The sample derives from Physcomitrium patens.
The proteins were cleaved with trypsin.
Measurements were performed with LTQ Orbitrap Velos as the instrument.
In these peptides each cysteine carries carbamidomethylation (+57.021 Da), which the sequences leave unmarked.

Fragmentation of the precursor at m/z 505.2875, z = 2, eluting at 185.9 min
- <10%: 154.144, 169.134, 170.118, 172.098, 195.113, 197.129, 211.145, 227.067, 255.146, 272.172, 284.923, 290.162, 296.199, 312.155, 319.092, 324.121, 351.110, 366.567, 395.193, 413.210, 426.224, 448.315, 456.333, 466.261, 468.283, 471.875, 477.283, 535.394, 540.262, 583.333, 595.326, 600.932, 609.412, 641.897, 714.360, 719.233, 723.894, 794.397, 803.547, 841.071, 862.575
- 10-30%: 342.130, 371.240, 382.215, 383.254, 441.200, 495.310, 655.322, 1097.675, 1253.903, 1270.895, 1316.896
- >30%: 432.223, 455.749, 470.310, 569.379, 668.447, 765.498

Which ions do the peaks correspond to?
272.17 -> y2+ +PR, 371.24 -> y3+ +V, 470.31 -> y4+ +V, 569.38 -> y5+ +V, 668.45 -> y6+ +V, 765.50 -> y7+ +P, 383.25 -> y7++, 342.13 -> b3+ +(+42.01)-SDP, 441.20 -> b4+ +V, 255.15 -> y2-NH3+, 227.07 -> b2-H2O+, 324.12 -> b3-H2O+, 169.13 -> internal PV-CO, 197.13 -> internal PV, 296.20 -> internal PVV, 312.16 -> internal DPV

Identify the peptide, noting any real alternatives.
(+42.01)-SDPVVVVPR
Assignment confidence: almost certain

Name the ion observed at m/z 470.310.
Ion: y4+. m/z: 470.310. Corresponds to the last 4 residues (VVPR), charge 1+.

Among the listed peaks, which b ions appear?
b3 and b4.

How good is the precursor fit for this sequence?
That is an error of +0.1 ppm, since the calculated m/z is 505.2875.